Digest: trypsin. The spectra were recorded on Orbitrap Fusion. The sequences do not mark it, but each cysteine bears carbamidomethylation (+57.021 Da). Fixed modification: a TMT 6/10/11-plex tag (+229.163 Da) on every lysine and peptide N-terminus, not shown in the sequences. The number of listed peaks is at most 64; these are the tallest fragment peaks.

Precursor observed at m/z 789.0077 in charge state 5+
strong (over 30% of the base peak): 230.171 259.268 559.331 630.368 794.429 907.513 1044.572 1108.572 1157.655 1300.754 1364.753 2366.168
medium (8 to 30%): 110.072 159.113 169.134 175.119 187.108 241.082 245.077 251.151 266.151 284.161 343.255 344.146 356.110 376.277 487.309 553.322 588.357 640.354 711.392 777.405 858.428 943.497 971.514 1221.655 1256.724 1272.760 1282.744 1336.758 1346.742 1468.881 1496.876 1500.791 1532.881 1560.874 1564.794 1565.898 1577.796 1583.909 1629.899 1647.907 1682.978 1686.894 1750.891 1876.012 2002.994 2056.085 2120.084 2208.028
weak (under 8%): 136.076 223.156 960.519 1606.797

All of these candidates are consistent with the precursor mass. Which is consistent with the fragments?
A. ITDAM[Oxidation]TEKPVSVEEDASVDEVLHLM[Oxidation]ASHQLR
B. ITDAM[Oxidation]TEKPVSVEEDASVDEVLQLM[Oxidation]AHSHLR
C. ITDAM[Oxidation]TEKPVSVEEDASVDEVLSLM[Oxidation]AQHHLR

A.

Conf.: almost certain
Assigned peaks:
immonium H: 110.07
y1: 175.12
tag ion: 230.17
internal-PVS-H2O: 266.15
internal-PVS: 284.16
b1: 343.26
internal-VDE: 344.15
y4: 553.32
b3: 559.33
internal-TEK: 588.36
b4: 630.37
y5: 640.35
y6: 711.39
b5: 777.41
y7-CH4SO: 794.43
y7: 858.43
y8-CH4SO: 907.51
b7-CH4SO: 943.50
y8: 971.51
y9-CH4SO: 1044.57
y9: 1108.57
y10-CH4SO: 1157.66
y10: 1221.66
y11-CH4SO: 1256.72
b8-CH4SO: 1300.75
a8: 1336.76
b8-H2O: 1346.74
b8: 1364.75
b10-CH4SO: 1496.88
y13-CH4SO: 1500.79
a10: 1532.88
b10: 1560.87
y13: 1564.79
b11-CH4SO: 1583.91
b11-H2O: 1629.90
b11: 1647.91
b12-CH4SO: 1682.98
y15-CH4SO: 1686.89
y15: 1750.89
b13: 1876.01
b15-CH4SO: 2056.09
b15: 2120.08